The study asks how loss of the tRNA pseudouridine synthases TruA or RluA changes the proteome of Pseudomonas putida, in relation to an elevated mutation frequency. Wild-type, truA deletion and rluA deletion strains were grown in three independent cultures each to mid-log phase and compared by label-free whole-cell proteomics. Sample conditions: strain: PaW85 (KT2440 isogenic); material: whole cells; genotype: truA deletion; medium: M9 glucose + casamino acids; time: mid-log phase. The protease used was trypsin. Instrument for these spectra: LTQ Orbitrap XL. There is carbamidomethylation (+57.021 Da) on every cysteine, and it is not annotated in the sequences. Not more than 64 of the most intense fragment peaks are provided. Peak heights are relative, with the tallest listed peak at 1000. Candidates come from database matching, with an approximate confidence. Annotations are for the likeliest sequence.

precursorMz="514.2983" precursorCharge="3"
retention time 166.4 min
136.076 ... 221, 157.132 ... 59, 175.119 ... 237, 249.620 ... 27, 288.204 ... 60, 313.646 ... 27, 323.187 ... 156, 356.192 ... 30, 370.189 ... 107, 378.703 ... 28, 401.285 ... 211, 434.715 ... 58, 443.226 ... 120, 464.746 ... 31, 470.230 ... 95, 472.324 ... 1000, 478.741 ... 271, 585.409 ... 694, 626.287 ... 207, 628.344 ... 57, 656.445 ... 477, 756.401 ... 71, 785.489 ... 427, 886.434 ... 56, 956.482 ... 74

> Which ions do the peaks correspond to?
175.119 y1 | 288.204 y2 | 401.285 y3 | 472.324 y4 | 585.409 y5 | 656.445 y6 | 785.489 y7 | 628.344 b5 | 756.401 b6 | 378.703 b6^2 | 443.226 b7^2 | 956.482 b8 | 478.741 b8^2 | 249.620 b4-NH3^2 | 370.189 b6-NH3^2 | 434.715 b7-NH3^2 | 470.230 b8-NH3^2

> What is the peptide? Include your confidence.
KRDDLQEAIALLR - firm, 99%